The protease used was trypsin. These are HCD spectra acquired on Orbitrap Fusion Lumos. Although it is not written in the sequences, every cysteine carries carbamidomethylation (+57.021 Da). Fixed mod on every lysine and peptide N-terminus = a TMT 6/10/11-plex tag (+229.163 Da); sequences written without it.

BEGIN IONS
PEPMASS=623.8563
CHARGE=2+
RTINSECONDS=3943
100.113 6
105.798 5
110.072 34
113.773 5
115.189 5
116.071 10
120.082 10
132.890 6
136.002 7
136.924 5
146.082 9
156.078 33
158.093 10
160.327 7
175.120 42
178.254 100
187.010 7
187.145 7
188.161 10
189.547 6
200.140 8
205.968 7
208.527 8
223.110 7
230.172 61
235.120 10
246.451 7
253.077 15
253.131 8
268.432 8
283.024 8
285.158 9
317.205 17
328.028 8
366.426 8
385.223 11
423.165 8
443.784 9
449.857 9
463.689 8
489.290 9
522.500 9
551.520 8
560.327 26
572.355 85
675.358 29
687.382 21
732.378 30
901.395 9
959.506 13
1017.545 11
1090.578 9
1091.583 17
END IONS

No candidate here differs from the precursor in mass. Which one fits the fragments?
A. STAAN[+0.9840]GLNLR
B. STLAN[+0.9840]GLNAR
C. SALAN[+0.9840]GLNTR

(A)
Matches among the b and y ions: 9 for A, 2 for B and 4 for C.

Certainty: 0.99
Peak assignments: 572.355 y5, 230.172 whole tag, 175.120 y1, 732.378 b6, 675.358 b5, 560.327 b4, 687.382 y6, 317.205 b1, 959.506 b8, 385.223 y3-NH3, 158.093 y1-NH3, 285.158 internal GLN, 489.290 b3